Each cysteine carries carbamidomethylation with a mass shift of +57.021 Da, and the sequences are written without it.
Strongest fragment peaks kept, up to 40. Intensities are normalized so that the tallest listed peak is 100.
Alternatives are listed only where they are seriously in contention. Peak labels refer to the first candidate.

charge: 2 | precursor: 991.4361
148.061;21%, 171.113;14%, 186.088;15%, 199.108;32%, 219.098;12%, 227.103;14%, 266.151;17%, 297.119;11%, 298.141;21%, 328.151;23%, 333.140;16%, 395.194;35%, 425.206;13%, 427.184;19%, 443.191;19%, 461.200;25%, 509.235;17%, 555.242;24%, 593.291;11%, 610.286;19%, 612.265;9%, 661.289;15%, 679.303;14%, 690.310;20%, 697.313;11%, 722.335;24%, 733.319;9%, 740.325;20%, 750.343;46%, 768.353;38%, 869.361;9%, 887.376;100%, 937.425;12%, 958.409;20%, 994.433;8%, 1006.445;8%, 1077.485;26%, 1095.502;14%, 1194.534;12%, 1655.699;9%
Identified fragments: 148.061 = y1, 219.098 = y2, 333.140 = y4, 461.200 = y5, 661.289 = y7, 887.376 = y9, 958.409 = y10, 199.108 = b2, 328.151 = b3, 425.206 = b4, 593.291 = b6, 722.335 = b7, 937.425 = b9, 1095.502 = b11, 443.191 = y5-H2O, 869.361 = y9-H2O, 1006.445 = b10-H2O, 1077.485 = b11-H2O, 171.113 = a2, 186.088 = internal-QG, 227.103 = internal-EP, 266.151 = internal-PPA, 298.141 = internal-AEP, 395.194 = internal-AEPP, 427.184 = internal-PEAE, 509.235 = internal-PPAEN, 555.242 = internal-PEAEQ, 610.286 = internal-PPAENT, 612.265 = internal-PEAEQG
Plausible peptides: {"[Delta:H(2)C(2)]-TAEPPAENTSAPEAEQGGAE": 0.75}
Observed mass: 1980.858 Da

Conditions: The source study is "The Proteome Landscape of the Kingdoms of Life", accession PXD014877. Sample conditions: organism: Gallus gallus; fraction: high-pH fraction 7. The protein sample was treated with trypsin for digestion. The mass spectrometer used was Q Exactive, with HCD as the fragmentation method.